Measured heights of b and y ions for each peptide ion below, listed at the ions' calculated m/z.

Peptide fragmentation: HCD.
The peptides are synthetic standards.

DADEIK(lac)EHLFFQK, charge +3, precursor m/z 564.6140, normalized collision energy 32
```text
147.11 80% (y1)
187.07 100% (b2)
275.17 27% (y2)
285.16 3% (y4(2+))
302.10 50% (b3)
410.23 41% (y6(2+))
422.24 17% (y3)
431.14 7% (b4)
569.31 23% (y4)
574.81 28% (y8(2+))
631.35 20% (y9(2+))
635.80 11% (b10(2+))
682.39 7% (y5)
695.87 14% (y10(2+))
753.39 39% (y11(2+))
788.90 5% (y12(2+))
819.45 22% (y6)
948.49 8% (y7)
1148.61 24% (y8)
```

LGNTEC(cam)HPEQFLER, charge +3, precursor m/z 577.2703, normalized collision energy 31
```text
171.11 72% (b2)
175.12 57% (y1)
285.16 9% (b3)
304.16 11% (y2)
411.21 13% (y6(2+))
417.25 12% (y3)
459.74 21% (y7(2+))
515.25 1% (b5)
528.27 10% (y8(2+))
564.31 17% (y4)
583.75 3% (b10(2+))
608.28 100% (y9(2+))
657.28 4% (b11(2+))
672.80 11% (y10(2+))
692.37 5% (y5)
723.33 42% (y11(2+))
778.35 2% (b13(2+))
780.35 70% (y12(2+))
808.86 92% (y13(2+))
812.34 1% (b7)
821.42 6% (y6)
918.47 78% (y7)
1055.53 20% (y8)
1215.56 8% (y9)
1426.64 1% (b12)
```

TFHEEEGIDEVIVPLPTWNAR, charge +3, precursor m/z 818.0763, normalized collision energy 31
```text
175.12 6% (y1)
246.16 1% (y2)
249.12 2% (b2)
372.69 8% (y6(2+))
387.16 5% (b6(2+))
429.24 10% (y7(2+))
527.30 24% (y9(2+))
546.28 1% (y4)
594.25 16% (b10(2+))
643.78 3% (b11(2+))
644.27 9% (b5)
744.38 21% (y6)
830.33 10% (b7)
857.46 7% (y7)
943.42 15% (b8)
954.52 100% (y8)
1053.58 10% (y9)
1058.44 13% (b9)
1139.55 4% (b20(2+))
1187.49 28% (b10)
1286.55 14% (b11)
1498.71 2% (b13)
```

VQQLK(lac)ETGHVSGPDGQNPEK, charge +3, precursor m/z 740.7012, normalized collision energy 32
```text
147.11 15% (y1)
187.11 1% (y3(2+))
228.13 100% (b2)
244.13 1% (y4(2+))
276.16 2% (y2)
356.19 33% (b3)
373.21 49% (y3)
442.71 16% (y8(2+))
469.28 4% (b4)
471.22 4% (y9(2+))
487.25 10% (y4)
547.29 6% (b9(2+))
564.27 1% (y11(2+))
615.31 5% (y5)
632.80 1% (y12(2+))
640.34 1% (b11(2+))
661.31 12% (y13(2+))
668.85 2% (b12(2+))
669.39 1% (b5)
672.33 31% (y6)
711.83 8% (y14(2+))
774.89 1% (b14(2+))
776.36 14% (y15(2+))
798.44 1% (b6)
867.43 2% (b16(2+))
876.41 47% (y16(2+))
884.41 11% (y8)
899.48 1% (b7)
924.45 4% (b17(2+))
932.96 45% (y17(2+))
941.43 14% (y9)
996.98 41% (y18(2+))
1028.46 55% (y10)
1061.01 1% (y19(2+))
1127.53 14% (y11)
1264.59 1% (y12)
1279.66 1% (b11)
1321.61 5% (y13)
1422.66 6% (y14)
1551.70 3% (y15)
```

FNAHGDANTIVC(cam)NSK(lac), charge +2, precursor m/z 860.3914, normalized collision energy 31
```text
110.07 30% (imm(H))
219.13 70% (y1)
262.12 7% (b2)
306.17 100% (y2)
333.16 2% (b3)
420.21 33% (y3)
464.70 5% (b9(2+))
470.21 16% (b4)
521.24 1% (b10(2+))
527.24 10% (b5)
539.76 2% (y9(2+))
570.78 11% (b11(2+))
580.24 1% (y4)
642.26 9% (b6)
707.81 7% (b13(2+))
713.30 25% (b7)
729.84 9% (y13(2+))
827.34 11% (b8)
928.39 39% (b9)
1041.47 36% (b10)
1140.54 40% (b11)
1414.62 3% (b13)
```